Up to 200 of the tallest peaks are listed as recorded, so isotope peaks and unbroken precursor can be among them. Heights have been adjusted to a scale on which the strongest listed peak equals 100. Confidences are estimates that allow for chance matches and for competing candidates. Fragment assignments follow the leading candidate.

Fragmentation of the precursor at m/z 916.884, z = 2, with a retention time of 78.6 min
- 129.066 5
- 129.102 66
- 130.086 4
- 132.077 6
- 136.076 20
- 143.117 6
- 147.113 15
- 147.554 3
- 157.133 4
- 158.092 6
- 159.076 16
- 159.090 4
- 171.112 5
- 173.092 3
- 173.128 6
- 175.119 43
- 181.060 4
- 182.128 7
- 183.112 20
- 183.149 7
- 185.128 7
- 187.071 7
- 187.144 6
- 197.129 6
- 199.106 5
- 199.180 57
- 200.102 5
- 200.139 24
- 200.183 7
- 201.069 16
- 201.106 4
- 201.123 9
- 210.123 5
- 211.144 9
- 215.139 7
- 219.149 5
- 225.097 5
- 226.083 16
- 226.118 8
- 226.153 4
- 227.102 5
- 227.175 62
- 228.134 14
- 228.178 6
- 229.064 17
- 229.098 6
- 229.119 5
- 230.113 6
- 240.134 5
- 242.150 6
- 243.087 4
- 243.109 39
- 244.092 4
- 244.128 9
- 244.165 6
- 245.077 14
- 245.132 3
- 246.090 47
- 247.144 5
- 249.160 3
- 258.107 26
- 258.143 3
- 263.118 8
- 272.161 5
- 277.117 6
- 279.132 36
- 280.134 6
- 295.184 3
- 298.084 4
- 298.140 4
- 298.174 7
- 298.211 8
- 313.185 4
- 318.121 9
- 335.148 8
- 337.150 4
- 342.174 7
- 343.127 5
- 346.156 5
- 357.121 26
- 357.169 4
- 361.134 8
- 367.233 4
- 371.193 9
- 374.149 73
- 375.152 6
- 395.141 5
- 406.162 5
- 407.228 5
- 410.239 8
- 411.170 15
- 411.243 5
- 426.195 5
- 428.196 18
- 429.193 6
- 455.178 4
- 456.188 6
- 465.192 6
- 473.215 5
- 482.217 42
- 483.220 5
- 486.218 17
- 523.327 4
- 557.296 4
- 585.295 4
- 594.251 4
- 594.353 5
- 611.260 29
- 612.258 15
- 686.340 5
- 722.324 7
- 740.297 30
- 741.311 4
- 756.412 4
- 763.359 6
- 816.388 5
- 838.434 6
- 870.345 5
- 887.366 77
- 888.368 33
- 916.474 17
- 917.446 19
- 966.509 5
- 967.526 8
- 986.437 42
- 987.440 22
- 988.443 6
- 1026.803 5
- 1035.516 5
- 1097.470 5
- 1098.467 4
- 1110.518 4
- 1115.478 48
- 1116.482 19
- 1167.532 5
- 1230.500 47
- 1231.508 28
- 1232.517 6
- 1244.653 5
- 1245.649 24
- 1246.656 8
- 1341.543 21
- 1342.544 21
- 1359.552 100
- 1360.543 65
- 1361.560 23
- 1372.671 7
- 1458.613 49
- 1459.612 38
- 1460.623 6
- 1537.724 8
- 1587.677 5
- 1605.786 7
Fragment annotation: 158.09 (y1-NH3), 175.12 (y1), 200.14 (int. QV-CO), 201.12 (int. VE-CO), 219.15 (int. VF-CO), 228.13 (int. QV), 229.06 (b2-NH3), 229.12 (int. VE), 243.11 (int. NQ), 245.08 (int. ED), 246.09 (b2), 247.14 (int. VF), 277.12 (int. FE), 318.12 (y2-NH3), 335.15 (y2), 342.17 (int. NQV), 346.16 (a3), 357.12 (b3-NH3), 374.15 (b3), 375.15 (b3 13C), 406.16 (int. FEE), 456.19 (b4-NH3), 465.19 (y3-NH3), 473.22 (b4), 482.22 (y3), 483.22 (y3 13C), 611.26 (y4), 612.26 (y4 13C), 740.30 (y5), 870.35 (y6-NH3), 887.37 (y6), 888.37 (y6 13C), 986.44 (y7), 987.44 (y7 13C), 988.44 (y7 13C2), 1097.47 (y8-H2O), 1098.47 (y8-H2O 13C), 1115.48 (y8), 1116.48 (y8 13C), 1230.50 (y9), 1231.51 (y9 13C), 1232.52 (y9 13C2), 1341.54 (y10-H2O), 1342.54 (y10-H2O 13C), 1359.55 (y10), 1458.61 (y11), 1459.61 (y11 13C), 1460.62 (y11 13C2)
Rank 1: MNQVEDEVFEEFC(+57.02)R selected as M+1
How sure: 0.90
Mods: carbamidomethylation on C13
Bond coverage: 12 of 13
Source protein: Structural maintenance of chromosomes protein 1A (SMC1A, Q14683)
Stretches of unproven order: M1-N2

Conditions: Organism(s): Homo sapiens. Sample details: clinical group: rheumatoid arthritis; material: CD4+ T cells; method: LC-MS/MS Q Exactive. The protease here was trypsin. Fragmentation by HCD.